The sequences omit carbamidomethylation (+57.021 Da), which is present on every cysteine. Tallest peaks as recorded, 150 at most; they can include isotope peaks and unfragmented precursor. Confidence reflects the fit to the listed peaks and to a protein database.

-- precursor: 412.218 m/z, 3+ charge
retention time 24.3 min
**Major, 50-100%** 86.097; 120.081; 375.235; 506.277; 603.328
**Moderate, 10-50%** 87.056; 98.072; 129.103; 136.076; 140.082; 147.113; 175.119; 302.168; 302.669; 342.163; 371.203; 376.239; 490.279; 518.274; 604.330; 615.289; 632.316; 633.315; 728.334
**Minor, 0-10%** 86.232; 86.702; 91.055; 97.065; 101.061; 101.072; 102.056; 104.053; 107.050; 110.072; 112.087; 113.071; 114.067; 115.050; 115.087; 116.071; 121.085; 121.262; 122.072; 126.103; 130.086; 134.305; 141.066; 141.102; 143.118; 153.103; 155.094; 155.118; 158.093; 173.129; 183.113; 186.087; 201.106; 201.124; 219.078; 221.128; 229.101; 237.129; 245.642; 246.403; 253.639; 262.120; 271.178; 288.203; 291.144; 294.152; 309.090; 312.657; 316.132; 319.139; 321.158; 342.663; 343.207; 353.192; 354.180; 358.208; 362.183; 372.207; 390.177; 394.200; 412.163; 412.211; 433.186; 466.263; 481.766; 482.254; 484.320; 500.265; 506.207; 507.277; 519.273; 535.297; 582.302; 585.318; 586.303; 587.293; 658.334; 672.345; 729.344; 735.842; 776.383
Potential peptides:
* KAGGGFNPMSIR [99%]
Elemental formula: C53H87N17O15S | Calculated monoisotopic mass: 1233.6288 Da | Matched intensity: 67% | Taxon: Anaerostipes caccae | Precursor neutral mass: 1233.632 Da | Order not shown by the fragments: K1-G5
Fragment matches: Imm-L/I at 86.097, Imm-N at 87.056, Imm-M at 104.053, Imm-R-NH3 at 112.087, internal GG at 115.050, b3-H2O^2 at 120.081, y1-NH3 at 158.093, internal SI-CO at 173.129, y1 at 175.119, b2-NH3 at 183.113, internal AGG at 186.087, internal PM-CO at 201.106, internal SI at 201.124, internal MS at 219.078, internal PM at 229.101, y4^2 at 253.639, internal FN at 262.120, y2-NH3 at 271.178, y2 at 288.203, y5^2 at 302.168, y5^2 iso1 at 302.669, internal PMS at 316.132, internal GFN at 319.139, a5 at 343.207, b5-H2O at 353.192, b5-NH3 at 354.180, y3-NH3 at 358.208, b5 at 371.203, b5 iso1 at 372.207, y3 at 375.235, y3 iso1 at 376.239, a6 at 490.279, b6-H2O at 500.265, y4 at 506.277, y4 iso1 at 507.277, b6 at 518.274, b6 iso1 at 519.273, y5-H2O at 585.318, y5-NH3 at 586.303, y5 at 603.328, y5 iso1 at 604.330, b7-NH3 at 615.289, b7 at 632.316, b7 iso1 at 633.315

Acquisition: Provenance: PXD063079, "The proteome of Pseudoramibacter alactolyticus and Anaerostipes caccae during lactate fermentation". The study's record names Anaerostipes caccae and Pseudoramibacter alactolyticus. Sample conditions: material: cells; time: mid-exponential phase. Protein cleavage by trypsin. Instrument: Q Exactive, HCD.